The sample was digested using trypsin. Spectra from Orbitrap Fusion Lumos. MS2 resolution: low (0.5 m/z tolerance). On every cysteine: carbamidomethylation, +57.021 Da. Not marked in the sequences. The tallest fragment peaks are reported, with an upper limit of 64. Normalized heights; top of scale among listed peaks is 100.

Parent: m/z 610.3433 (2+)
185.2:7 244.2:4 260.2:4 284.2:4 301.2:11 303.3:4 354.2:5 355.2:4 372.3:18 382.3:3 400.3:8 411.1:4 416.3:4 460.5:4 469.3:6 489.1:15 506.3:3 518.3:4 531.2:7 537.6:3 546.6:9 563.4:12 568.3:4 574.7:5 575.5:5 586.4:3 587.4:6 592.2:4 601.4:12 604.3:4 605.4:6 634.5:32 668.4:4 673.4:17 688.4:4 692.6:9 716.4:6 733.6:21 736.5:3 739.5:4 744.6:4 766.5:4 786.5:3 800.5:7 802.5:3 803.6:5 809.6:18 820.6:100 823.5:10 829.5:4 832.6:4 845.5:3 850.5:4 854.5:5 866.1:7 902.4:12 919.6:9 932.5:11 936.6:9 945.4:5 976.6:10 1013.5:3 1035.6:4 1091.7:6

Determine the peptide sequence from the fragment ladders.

Precursor m/z = 610.3433, charge = 2+, neutral mass = 1218.672 Da.

The y-ion series, read from the C-terminus, with a start of 19.018 (water plus a proton):
y2 303.3: +284.3 = a gap (could be F + H, or H + M(+15.99), or K/Q + R, in either order)
y3 416.3: +113.0 = L/I
y4 563.4: +147.1 = F
y5 634.5: +71.1 = A
y6 733.6: +99.1 = V
y7 820.6: +87.0 = S
y8 919.6: +99.0 = V
y9 976.6: +57.0 = G
y10 1091.7: +115.1 = D
Delta (MH+ - last y): 128.0 = a gap (could be K/Q, or A + G, in either order)

From a start of one proton (1.007), the b ions read from the N-terminal end:
b ion 244.2: +243.2 = a gap (could be D + K/Q, or E + N, or G + W, or R + S, in either order)
b ion 301.2: +57.0 = G
b ion 400.3: +99.1 = V
b ion 586.4: +186.1 = a gap (could be W, or A + D, or E + G, or S + V, in either order)

Result: [gap 128.0]DGVSVAFL[gap 284.3], incomplete where a mass is shown. Each L may be isoleucine.

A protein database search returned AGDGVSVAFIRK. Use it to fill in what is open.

- AG: calculated 128.059, observed 128.0
- RK: calculated 284.196, observed 284.3
The whole peptide comes to 1218.672 Da, against 1218.672 measured.

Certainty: 0.99
Matched peaks: y7 = 820.6; y5 = 634.5; y6 = 733.6; a5 = 372.3; y9(2+) = 489.1; prec-H2O(2+) = 601.4; y4 = 563.4; b4 = 301.2; y9 = 976.6; y8 = 919.6; y10(2+) = 546.6; b5 = 400.3; b6-H2O = 469.3; y10 = 1091.7; y6-NH3 = 716.4; y7-NH3 = 803.6; b3 = 244.2; y3 = 416.3; b7-H2O = 568.3; y2 = 303.3; b7 = 586.4; b9-H2O = 786.5; y7-H2O = 802.5; b5-H2O = 382.3